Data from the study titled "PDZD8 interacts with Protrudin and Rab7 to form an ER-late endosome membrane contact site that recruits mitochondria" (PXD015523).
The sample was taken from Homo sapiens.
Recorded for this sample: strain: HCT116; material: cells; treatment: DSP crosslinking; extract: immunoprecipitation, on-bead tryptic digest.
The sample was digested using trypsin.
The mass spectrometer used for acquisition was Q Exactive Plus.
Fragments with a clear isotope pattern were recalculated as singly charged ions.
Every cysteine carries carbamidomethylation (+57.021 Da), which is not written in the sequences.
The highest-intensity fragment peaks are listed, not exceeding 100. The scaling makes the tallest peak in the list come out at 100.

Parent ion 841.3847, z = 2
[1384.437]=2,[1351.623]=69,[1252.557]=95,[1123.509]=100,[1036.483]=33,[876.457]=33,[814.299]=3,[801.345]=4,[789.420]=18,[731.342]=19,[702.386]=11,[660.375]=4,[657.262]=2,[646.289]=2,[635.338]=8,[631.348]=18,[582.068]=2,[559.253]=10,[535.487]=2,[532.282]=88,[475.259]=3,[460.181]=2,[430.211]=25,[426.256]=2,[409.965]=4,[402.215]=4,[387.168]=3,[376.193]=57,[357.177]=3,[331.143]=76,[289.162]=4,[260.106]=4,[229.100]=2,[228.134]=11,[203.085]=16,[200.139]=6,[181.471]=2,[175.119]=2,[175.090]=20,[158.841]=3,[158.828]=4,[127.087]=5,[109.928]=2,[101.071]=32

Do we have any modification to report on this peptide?
Nope.

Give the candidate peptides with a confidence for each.
1. AMQVESCSSAVGVSNR (prob. 99%)

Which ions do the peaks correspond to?
101.07 [Imm-Q], 175.09 [a2], 175.12 [y1], 200.14 [internal-QV-CO], 203.09 [b2], 228.13 [internal-QV], 260.11 [internal-MQ], 289.16 [y2], 331.14 [b3], 357.18 [internal-QVE], 376.19 [y3], 402.22 [a4], 430.21 [b4], 475.26 [y4], 532.28 [y5], 559.25 [b5], 631.35 [y6], 646.29 [b6], 702.39 [y7], 731.34 [y14-H2O++], 789.42 [y8], 876.46 [y9], 1036.48 [y10], 1123.51 [y11], 1252.56 [y12], 1351.62 [y13]

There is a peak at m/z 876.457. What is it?
m/z 876.457 = y9; the last 9 residues (SSAVGVSNR), charge 1+.

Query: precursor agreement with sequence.
Computed m/z 841.3853, giving -0.7 ppm error.

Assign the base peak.
The identity of the m/z 1123.509 peak is y11: the last 11 residues (SCSSAVGVSNR), charge 1+.

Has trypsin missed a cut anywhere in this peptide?
None.